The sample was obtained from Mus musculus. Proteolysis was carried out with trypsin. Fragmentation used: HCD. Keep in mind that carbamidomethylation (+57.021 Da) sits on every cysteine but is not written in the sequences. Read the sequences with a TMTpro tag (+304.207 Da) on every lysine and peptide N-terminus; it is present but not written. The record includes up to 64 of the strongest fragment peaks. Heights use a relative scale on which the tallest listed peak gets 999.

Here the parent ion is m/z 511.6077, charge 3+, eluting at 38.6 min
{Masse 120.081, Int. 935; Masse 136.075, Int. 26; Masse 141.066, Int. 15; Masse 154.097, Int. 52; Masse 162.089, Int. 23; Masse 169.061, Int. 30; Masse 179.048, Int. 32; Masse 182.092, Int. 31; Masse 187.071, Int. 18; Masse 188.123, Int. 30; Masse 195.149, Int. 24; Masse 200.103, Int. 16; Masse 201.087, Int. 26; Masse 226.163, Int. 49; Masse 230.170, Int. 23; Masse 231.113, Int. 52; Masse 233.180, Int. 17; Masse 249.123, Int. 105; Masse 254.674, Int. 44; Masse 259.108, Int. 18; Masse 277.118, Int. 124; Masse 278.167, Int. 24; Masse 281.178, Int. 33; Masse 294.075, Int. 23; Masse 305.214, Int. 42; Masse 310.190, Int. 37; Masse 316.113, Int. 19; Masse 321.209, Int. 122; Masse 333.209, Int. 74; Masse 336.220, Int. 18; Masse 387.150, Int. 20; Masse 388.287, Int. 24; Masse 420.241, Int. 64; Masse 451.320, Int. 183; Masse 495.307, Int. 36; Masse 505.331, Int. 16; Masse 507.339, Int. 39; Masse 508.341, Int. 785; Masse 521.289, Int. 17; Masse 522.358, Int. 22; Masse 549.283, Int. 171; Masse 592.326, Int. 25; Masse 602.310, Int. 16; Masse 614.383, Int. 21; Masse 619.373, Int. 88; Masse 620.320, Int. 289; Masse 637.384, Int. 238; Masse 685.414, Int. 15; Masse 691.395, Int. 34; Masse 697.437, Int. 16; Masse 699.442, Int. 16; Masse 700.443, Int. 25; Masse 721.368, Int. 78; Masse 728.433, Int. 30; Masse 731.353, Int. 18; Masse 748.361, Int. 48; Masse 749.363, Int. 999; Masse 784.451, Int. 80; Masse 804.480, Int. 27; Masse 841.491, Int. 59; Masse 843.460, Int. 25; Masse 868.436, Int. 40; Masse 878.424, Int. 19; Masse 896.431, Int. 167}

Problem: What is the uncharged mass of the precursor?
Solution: 1531.801 Da = 3 × (m/z − 1.00728).

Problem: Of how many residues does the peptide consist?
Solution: A total of 8 residues.

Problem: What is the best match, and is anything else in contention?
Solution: DEAEFEGK 99%

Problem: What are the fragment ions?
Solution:
120.081,Imm-F
169.061,int EG-H2O
187.071,int EG
201.087,int EA
226.163,y1^2
249.123,int EF-CO
254.674,y2^2
259.108,int EF-H2O
277.118,int EF
305.214,intact tag
310.190,y3-H2O^2
420.241,b1
451.320,y1
508.341,y2
521.289,a2
549.283,b2
592.326,a3
602.310,b3-H2O
619.373,y3-H2O
620.320,b3
637.384,y3
721.368,a4
731.353,b4-H2O
749.363,b4
784.451,y4
868.436,a5
878.424,b5-H2O
896.431,b5